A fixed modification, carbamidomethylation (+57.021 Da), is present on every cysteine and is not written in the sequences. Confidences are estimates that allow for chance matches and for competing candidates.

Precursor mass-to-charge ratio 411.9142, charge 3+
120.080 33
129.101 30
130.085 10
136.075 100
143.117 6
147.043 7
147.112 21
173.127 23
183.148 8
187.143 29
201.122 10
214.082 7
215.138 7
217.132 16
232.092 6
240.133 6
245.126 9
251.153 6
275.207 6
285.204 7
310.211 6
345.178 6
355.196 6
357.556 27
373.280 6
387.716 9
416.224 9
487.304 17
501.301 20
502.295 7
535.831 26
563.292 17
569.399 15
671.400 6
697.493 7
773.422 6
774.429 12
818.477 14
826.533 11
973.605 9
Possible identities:
- YPFEKPVLLK, high
Modified residues: none | Elemental formula: C62H96N12O14 | Calculated mass: 1232.7169 Da | Intensity explained: 66% | Bonds covered: 7 of 9 | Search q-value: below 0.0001 | Protein: Serine/threonine-protein kinase par-4 (par-4, Q9GN62) | Protein's organism: Caenorhabditis elegans | Observed mass: 1232.721 Da | Stretches of unproven order: P6-V7
Peaks accounted for: {"120.080": "Imm-F", "129.101": "y1-18", "130.085": "y1-17", "136.075": "Imm-Y", "147.112": "y1", "187.143": "y3^2+", "217.132": "int. PF-28", "245.126": "int. PF", "285.204": "y5^2+", "310.211": "int. PVL", "355.196": "int. EKP", "357.556": "y9^3+", "373.280": "y3", "487.304": "y8^2+", "535.831": "y9^2+", "569.399": "y5", "697.493": "y6", "826.533": "y7", "973.605": "y8"}

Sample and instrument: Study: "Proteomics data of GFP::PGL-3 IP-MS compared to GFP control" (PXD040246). Source organism: Caenorhabditis elegans. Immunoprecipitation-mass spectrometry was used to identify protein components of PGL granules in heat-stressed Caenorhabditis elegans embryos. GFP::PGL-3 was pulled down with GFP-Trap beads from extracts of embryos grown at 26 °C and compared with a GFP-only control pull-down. Sample conditions: material: embryos; treatment: heat stress (26 °C); extract: GFP-Trap immunoprecipitation. Peptides were produced with trypsin as the protease. Fragmentation: HCD; instrument: Orbitrap Exploris 480.